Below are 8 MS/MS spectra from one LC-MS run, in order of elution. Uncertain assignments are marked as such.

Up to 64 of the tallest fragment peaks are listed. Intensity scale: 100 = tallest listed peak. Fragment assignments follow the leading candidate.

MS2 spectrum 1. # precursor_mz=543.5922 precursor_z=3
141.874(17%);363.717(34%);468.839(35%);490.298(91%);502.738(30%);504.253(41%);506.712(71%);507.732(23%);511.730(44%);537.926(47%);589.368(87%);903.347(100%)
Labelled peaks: 363.717 -> y6 2+, 490.298 -> y4, 537.926 -> prec-NH3 3+, 589.368 -> y5, 903.347 -> b8
Proposed peptides:
  EESRGNDDHVTTIR, 60%
  something unlisted, 40%
Observed mass: 1627.755 Da

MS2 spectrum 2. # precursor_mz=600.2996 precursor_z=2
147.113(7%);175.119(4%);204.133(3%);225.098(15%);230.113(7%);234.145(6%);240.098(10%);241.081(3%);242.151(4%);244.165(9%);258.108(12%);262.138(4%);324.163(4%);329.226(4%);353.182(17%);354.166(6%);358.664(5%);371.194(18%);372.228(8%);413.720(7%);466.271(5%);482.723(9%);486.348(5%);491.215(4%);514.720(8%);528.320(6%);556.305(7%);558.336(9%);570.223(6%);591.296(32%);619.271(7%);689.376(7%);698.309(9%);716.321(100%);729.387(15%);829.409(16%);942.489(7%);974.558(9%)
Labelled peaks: 147.113 -> y1, 230.113 -> a2, 240.098 -> b2-H2O, 241.081 -> b2-NH3, 258.108 -> b2, 262.138 -> y2, 353.182 -> b3-H2O, 354.166 -> b3-NH3, 358.664 -> y7 2+, 371.194 -> b3, 466.271 -> b4-H2O, 491.215 -> y4, 591.296 -> prec-H2O 2+, 619.271 -> y6, 698.309 -> y7-H2O, 716.321 -> y7, 829.409 -> y8, 942.489 -> y9
Proposed peptides:
  QEIIPGADNDK, 99%
Bonds covered: 7 of 10 | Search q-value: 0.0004 | Observed mass: 1198.585 Da | Residues whose order the peaks leave open: Q1-E2, G6-A7, D8-N9

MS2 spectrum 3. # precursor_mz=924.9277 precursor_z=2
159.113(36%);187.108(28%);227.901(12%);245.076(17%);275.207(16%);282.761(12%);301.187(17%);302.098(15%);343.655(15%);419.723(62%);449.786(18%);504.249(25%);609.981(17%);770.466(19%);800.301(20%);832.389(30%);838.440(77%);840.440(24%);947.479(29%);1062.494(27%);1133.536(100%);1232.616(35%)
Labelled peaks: 159.113 -> a2, 187.108 -> b2, 245.076 -> internal-ED, 275.207 -> y2, 302.098 -> internal-GED, 947.479 -> y9, 1062.494 -> y10, 1133.536 -> y11, 1232.616 -> y12
Proposed peptides:
  SVGEDEVADDLNASGDKK, 90%
Bonds covered: 6 of 17 | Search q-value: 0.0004 | Observed mass: 1847.841 Da | Residues whose order the peaks leave open: S1-V2, G3-E6, D10-D16

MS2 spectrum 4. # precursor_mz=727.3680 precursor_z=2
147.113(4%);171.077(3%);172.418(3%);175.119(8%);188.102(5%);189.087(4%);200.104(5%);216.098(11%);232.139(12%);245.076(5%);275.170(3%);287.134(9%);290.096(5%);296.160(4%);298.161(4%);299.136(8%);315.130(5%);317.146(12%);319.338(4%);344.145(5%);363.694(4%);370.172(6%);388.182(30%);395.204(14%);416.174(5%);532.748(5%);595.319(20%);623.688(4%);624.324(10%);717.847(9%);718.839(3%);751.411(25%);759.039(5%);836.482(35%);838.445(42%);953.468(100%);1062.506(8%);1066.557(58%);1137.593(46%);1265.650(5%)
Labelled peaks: 171.077 -> b2-H2O, 175.119 -> y1, 188.102 -> internal-SQ-CO, 189.087 -> b2, 200.104 -> internal-QA, 216.098 -> internal-SQ, 232.139 -> y2, 287.134 -> internal-SQA, 299.136 -> b3-H2O, 317.146 -> b3, 370.172 -> b4-H2O, 388.182 -> b4, 395.204 -> y3, 595.319 -> y5, 624.324 -> y12-H2O 2+, 751.411 -> y7, 838.445 -> y8, 953.468 -> y9, 1066.557 -> y10, 1137.593 -> y11, 1265.650 -> y12
Proposed peptides:
  TSQAIDSGVTVYGR, 99%
Bonds covered: 10 of 13 | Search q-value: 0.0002 | Observed mass: 1452.721 Da | Residues whose order the peaks leave open: T1-S2, G8-V9, T10-V11

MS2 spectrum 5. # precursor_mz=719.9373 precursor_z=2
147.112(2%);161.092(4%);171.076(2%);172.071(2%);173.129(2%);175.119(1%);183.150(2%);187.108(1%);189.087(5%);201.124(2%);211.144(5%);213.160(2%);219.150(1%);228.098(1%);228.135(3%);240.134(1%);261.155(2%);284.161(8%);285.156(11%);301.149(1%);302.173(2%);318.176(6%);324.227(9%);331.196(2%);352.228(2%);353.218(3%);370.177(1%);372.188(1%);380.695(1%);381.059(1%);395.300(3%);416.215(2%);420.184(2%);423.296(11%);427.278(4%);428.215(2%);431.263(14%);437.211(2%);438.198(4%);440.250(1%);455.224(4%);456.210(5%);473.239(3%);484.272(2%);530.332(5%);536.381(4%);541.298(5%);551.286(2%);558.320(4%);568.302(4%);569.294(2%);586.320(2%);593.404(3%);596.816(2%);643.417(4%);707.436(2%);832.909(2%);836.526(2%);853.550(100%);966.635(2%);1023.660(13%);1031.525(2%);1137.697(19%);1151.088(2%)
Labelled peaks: 147.112 -> y1, 161.092 -> a2, 171.076 -> b2-H2O, 172.071 -> internal-NG, 173.129 -> internal-SL-CO, 183.150 -> internal-IP-CO, 189.087 -> b2, 201.124 -> internal-SL, 211.144 -> internal-IP, 213.160 -> internal-LV, 228.135 -> internal-LN, 261.155 -> y2, 284.161 -> b3-H2O, 285.156 -> internal-LNG, 301.149 -> y3-NH3, 302.173 -> b3, 318.176 -> y3, 324.227 -> internal-IPL, 372.188 -> internal-SLNG, 416.215 -> b4, 423.296 -> internal-PLLV, 427.278 -> y8 2+, 431.263 -> y4, 455.224 -> b5-H2O, 456.210 -> b5-NH3, 473.239 -> b5, 530.332 -> y5, 536.381 -> internal-PLLVL, 568.302 -> b6-H2O, 569.294 -> b6-NH3, 586.320 -> b6, 593.404 -> internal-PLLVLG, 643.417 -> y6, 836.526 -> y8-NH3, 853.550 -> y8, 966.635 -> y9, 1023.660 -> y10, 1137.697 -> y11
Proposed peptides:
  TSLNGIPLLVLGNK, 99%
Bonds covered: 11 of 13 | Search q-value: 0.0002 | Observed mass: 1437.860 Da | Residues whose order the peaks leave open: T1-S2, P7-L8

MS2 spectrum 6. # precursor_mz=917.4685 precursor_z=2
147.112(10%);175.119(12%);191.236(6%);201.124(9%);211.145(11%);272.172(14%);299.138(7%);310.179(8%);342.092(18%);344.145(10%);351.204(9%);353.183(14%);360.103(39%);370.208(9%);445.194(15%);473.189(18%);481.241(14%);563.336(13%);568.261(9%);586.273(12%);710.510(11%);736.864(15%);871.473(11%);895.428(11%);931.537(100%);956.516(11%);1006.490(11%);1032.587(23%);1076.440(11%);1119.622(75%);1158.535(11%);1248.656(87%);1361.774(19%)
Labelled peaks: 175.119 -> y1, 201.124 -> internal-LS, 211.145 -> internal-PL, 342.092 -> b3-H2O, 344.145 -> internal-DDL, 360.103 -> b3, 445.194 -> a4, 473.189 -> b4, 563.336 -> y4, 568.261 -> b5-H2O, 586.273 -> b5, 931.537 -> y8, 1032.587 -> y9, 1119.622 -> y10, 1248.656 -> y11
Proposed peptides:
  EDDLLESTPLSAFIQR, 99%
Bonds covered: 8 of 15 | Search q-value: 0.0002 | Observed mass: 1832.922 Da | Residues whose order the peaks leave open: E1-D3, P9-A12, F13-Q15

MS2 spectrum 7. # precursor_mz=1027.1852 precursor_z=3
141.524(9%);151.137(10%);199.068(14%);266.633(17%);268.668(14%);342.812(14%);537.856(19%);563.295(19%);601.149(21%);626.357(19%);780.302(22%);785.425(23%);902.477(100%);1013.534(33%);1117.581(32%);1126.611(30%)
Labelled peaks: 563.295 -> y4, 902.477 -> y7, 1013.534 -> b9, 1117.581 -> y9, 1126.611 -> b10
Proposed peptides:
  IDPLNLEAFLVEASESYASQPEIQLM[+15.9949]R, 60%
  something unlisted, 40%
Observed mass: 3078.534 Da

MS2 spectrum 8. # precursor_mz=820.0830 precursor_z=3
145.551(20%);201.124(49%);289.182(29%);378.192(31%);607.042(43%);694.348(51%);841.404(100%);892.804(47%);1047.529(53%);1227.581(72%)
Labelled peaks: 201.124 -> b2, 694.348 -> y6, 841.404 -> y7, 1047.529 -> b10, 1227.581 -> y11
Proposed peptides:
  SLGLETPFAMIAGSEIFSLEMSK, 60%
  something unlisted, 40%
Observed mass: 2457.227 Da

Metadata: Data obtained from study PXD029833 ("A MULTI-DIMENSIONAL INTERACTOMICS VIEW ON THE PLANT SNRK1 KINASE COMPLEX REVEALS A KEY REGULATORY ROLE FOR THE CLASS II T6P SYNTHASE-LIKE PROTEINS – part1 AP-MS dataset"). The sample originates from Arabidopsis thaliana. GSrhino tag affinity purification on IgG magnetic beads from total protein extracts (some with DSP cross-linking or digitonin, or TAP), on-bead or in-solution Trypsin/Lys-C digestion, label-free LC-MS/MS on LTQ Orbitrap Velos or Q Exactive. The digesting enzyme was trypsin.